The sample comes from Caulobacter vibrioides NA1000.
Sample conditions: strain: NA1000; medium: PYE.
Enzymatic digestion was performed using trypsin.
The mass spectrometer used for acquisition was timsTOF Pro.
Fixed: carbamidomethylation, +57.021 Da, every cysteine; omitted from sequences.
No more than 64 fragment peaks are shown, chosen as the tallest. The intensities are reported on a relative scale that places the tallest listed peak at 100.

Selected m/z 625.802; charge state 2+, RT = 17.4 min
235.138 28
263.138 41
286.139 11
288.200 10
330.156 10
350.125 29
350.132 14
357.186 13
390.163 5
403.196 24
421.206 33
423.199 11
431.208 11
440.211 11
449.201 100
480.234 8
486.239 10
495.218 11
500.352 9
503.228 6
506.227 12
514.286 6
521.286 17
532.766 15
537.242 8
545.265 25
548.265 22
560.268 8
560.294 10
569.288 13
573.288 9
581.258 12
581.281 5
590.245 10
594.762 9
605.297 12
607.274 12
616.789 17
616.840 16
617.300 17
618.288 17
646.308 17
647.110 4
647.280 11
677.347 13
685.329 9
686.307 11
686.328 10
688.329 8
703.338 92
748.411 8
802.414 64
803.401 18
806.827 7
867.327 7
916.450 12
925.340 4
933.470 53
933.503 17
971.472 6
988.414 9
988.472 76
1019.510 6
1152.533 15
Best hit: VYGEVGTSPADR (fairly high, 90%)
Modifications: none | Formula: C53H83N15O20 | Share of listed intensity explained: 50% | Organism: Caulobacter vibrioides | Neutral mass: 1249.589 Da | Order not fixed by the main ion series: V1-Y2, G3-E4, S8-R12
Identified fragments:
mz,ion
263.138,b2
286.139,int. GEV
350.132,int. YGE
421.206,a4
449.201,b4
545.265,y5
548.265,b5
605.297,b6
616.789,precursor-H2O++
617.300,precursor-NH3++
646.308,y6
685.329,y7-H2O
686.307,y7-NH3
688.329,b7-H2O
703.338,y7
802.414,y8
988.472,y10